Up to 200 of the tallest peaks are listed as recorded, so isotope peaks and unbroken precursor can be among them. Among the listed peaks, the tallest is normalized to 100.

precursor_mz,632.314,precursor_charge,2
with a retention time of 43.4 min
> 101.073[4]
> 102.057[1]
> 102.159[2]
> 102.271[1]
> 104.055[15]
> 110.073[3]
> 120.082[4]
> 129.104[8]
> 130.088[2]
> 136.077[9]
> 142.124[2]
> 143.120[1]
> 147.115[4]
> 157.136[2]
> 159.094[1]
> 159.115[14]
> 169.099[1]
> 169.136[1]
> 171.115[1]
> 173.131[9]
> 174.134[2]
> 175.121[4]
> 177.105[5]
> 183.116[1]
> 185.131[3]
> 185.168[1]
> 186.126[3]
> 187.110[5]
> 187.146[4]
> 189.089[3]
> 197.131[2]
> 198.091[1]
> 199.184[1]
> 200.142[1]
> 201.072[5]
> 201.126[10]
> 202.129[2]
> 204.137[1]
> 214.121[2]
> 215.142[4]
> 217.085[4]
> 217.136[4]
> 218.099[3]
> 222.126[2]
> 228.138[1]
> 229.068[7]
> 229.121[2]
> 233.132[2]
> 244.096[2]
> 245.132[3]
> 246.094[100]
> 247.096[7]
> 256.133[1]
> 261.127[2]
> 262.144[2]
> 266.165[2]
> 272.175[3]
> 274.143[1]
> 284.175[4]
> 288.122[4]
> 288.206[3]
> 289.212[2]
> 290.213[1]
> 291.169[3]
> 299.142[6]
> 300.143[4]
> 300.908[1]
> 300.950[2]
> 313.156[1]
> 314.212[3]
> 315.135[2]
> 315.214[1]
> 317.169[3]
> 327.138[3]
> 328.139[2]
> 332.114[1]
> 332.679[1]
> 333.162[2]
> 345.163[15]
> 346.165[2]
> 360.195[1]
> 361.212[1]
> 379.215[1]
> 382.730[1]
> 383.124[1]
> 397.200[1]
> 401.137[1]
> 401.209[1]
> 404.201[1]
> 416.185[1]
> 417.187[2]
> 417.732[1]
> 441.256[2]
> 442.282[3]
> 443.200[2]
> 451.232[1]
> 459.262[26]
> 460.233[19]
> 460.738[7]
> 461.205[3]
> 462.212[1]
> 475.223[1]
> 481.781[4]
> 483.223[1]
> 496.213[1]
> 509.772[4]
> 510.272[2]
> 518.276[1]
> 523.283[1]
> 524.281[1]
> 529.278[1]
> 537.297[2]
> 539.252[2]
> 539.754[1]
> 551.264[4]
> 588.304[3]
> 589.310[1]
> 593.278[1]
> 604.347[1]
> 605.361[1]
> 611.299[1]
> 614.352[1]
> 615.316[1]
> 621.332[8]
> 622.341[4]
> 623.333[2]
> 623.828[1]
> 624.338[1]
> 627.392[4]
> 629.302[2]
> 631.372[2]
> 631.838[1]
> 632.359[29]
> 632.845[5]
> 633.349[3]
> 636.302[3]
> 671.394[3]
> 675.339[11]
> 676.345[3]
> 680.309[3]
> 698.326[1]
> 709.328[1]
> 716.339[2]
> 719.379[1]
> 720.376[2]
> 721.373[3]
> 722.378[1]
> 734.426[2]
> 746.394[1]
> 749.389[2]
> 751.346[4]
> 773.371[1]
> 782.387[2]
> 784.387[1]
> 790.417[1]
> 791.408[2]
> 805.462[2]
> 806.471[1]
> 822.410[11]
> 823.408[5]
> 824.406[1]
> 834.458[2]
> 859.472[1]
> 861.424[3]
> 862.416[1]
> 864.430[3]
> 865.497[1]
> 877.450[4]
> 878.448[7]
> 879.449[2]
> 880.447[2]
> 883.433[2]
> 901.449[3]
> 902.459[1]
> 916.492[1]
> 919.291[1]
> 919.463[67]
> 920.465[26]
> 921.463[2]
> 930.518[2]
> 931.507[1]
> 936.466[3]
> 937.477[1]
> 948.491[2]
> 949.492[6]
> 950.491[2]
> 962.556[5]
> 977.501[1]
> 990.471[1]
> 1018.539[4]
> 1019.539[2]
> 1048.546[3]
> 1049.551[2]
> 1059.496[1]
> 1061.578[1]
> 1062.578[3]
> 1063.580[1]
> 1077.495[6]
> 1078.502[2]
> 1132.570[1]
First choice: MNVPFSEPASGK - almost certain, 99%
Precursor neutral mass: 1262.613 Da
Order not shown by the fragments: P8-A9
Fragment ions: 246.094 b2, 919.463 y9, 459.262 y5, 920.465 y9 iso1, 460.233 y9++, 345.163 b3, 104.055 Imm-M, 822.410 y8, 675.339 y7, 129.104 y1-H2O, 247.096 b2 iso1, 460.738 y9++ iso1, 229.068 b2-NH3, 823.408 y8 iso1, 187.110 y2-NH3, 217.085 int SE, 120.082 Imm-F, 1018.539 y10, 509.772 y10++, 217.136 int PF-CO, 147.115 y1, 218.099 a2, 245.132 int PF, 186.126 y2-H2O, 901.449 y9-H2O, 461.205 int PFSE, 317.169 a3, 588.304 y6, 291.169 y3, 676.345 y7 iso1, 189.089 int SE-CO, 214.121 int NV, 130.088 y1-NH3, 921.463 y9 iso2, 1019.539 y10 iso1, 197.131 int VP, 346.165 b3 iso1, 629.302 int PFSEPA, 510.272 y10++ iso1, 169.136 int VP-CO, 204.137 y2, 902.459 y9-H2O iso1, 589.310 y6 iso1, 824.406 y8 iso2, 451.232 y9-H2O++, 1132.570 y11, 102.057 Imm-E, 462.212 int PFSE iso1, 313.156 int PASG, 169.099 int PA, 256.133 int PAS, 274.143 y3-NH3
Probable second peptide in the scan: SIIASADQSLTR [z=2] - 175.121 y1, 201.126 b2, 314.212 b3, 604.347 y5, 719.379 y6, 790.417 y7, 877.450 y8, 948.491 y9, 1061.578 y10

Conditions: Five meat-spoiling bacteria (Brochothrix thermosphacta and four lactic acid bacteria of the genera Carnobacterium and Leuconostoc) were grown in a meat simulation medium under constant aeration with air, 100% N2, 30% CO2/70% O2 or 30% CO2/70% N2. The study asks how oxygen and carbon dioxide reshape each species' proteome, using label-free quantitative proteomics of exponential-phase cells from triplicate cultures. Experimental condition: material: bacterial cells; medium: meat simulation medium; time: exponential growth phase. The sample was digested using trypsin. MS instrument: Q Exactive HF-X | fragmentation: HCD.